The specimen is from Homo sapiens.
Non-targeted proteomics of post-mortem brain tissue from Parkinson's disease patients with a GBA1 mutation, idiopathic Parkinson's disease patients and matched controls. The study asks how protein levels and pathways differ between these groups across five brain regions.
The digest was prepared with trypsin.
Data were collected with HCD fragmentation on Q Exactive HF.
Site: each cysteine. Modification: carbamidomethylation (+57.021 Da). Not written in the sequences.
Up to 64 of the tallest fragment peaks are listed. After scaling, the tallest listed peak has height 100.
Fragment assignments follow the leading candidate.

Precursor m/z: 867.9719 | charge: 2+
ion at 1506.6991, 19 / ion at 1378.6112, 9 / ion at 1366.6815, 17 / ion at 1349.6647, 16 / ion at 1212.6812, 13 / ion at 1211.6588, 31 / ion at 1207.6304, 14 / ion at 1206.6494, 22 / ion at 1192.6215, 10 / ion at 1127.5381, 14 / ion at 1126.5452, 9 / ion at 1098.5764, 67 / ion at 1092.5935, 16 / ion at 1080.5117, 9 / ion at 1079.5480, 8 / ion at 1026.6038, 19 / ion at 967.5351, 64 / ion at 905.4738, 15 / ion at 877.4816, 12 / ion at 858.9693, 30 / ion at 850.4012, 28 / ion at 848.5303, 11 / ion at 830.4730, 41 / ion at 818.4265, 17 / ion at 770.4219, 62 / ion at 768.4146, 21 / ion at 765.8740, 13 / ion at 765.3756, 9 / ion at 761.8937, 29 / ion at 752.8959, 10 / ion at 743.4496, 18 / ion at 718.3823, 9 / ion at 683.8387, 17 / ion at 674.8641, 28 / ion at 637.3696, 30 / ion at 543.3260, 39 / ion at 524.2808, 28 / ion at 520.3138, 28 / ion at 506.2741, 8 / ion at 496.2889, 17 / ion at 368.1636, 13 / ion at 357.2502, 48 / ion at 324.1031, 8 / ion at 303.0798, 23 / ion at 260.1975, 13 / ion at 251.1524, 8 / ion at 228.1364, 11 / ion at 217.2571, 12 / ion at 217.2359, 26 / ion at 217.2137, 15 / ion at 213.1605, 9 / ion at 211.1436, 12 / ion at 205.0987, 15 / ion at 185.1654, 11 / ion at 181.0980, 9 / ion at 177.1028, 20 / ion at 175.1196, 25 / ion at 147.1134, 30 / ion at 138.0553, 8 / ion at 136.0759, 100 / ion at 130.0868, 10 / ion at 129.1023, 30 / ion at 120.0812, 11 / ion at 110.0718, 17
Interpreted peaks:
ion	m/z
y1	175.1196
y5	543.3260
y7	743.4496
y8	830.4730
y9	967.5351
y10	1098.5764
y11	1211.6588
y12^2	674.8641
y13^2	718.3823
y14^2	761.8937
y15^2	818.4265
b2	213.1605
b5	524.2808
b6	637.3696
b7	768.4146
b8	905.4738
b10	1079.5480
b11	1192.6215
y14-H2O^2	752.8959
b5-H2O	506.2741
a2	185.1654
a5	496.2889
prec-H2O^2	858.9693
int. LP	211.1436
int. HL	251.1524
Imm-H	110.0718
Best hit: VLSSHLMHSSLPGLTR
How sure: 99%
Other possibilities: none
Elemental formula: C75H127N23O22S
Mass error: +2.6 ppm
Intensity explained: 44%
Backbone bonds with an ion: 12 of 15
Protein: DmX-like protein 2 (DMXL2, Q8TDJ6)
Protein positions: 1513-1528
Neutral mass: 1733.929 Da
Likely also present: GFYCNDESIKYPLK (2+), giving y1 147.1134, b2 205.0987, y2 260.1975, y3 357.2502, b3 368.1636, y4 520.3138, y7 848.5303, y9 1092.5935